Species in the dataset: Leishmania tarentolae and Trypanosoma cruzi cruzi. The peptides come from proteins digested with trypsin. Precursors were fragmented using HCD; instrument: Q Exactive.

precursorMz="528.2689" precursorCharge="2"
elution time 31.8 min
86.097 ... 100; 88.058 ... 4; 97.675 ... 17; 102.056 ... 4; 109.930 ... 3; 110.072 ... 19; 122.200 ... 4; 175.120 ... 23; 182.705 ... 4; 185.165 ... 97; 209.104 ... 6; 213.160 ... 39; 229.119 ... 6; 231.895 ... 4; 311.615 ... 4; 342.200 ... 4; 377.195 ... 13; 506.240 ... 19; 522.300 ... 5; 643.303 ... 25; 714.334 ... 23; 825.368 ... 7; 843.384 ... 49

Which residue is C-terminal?
Arginine (R)

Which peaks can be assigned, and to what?
175.120 y1 +R; 377.195 y3 +AM; 506.240 y4 +E; 643.303 y5 +H; 714.334 y6 +A; 843.384 y7 +E; 213.160 b2 +LV; 342.200 b3 +E; 825.368 y7-H2O; 185.165 a2; 209.104 internal-AH; 229.119 internal-VE; 86.097 L/I immonium; 102.056 E immonium; 110.072 H immonium

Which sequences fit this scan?
LVEAHEAMR
Match probability: 99%